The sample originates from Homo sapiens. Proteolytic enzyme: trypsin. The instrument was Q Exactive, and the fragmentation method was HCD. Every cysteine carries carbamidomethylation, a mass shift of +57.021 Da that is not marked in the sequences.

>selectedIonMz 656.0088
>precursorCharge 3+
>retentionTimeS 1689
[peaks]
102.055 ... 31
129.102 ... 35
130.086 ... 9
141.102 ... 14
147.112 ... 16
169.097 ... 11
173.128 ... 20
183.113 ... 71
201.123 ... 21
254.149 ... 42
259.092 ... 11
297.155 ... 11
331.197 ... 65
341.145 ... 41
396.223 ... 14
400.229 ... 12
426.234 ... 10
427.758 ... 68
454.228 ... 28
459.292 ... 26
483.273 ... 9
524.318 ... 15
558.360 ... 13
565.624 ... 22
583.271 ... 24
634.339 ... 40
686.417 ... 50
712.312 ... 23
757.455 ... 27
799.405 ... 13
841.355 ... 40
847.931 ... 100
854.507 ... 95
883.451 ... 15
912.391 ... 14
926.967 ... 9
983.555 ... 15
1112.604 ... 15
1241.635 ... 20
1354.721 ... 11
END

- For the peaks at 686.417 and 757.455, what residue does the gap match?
  The match is alanine (A): gap 71.038, residue mass 71.037.

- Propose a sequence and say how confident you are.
  ISAPGGEIEEEPAGAVKPSK
Certainty: high

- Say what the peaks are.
  102.055 [Imm-E], 129.102 [y1-18], 130.086 [y1-17], 141.102 [internal-AP-28], 147.112 [y1], 169.097 [internal-AP], 173.128 [a2], 183.113 [b2-18], 201.123 [b2], 254.149 [b3-18], 259.092 [internal-EE], 297.155 [internal-PAGA], 331.197 [y3], 341.145 [internal-PGGE], 396.223 [internal-PAGAV], 426.234 [b5], 427.758 [y9(2+)], 454.228 [internal-PGGEI], 459.292 [y4], 483.273 [y10-18(2+)], 524.318 [internal-PAGAVK], 558.360 [y5], 565.624 [y17(3+)], 583.271 [internal-PGGEIE], 686.417 [y7], 757.455 [y8], 799.405 [y16(2+)], 847.931 [y17(2+)], 854.507 [y9], 883.451 [y18(2+)], 926.967 [y19(2+)], 983.555 [y10], 1241.635 [y12], 1354.721 [y13]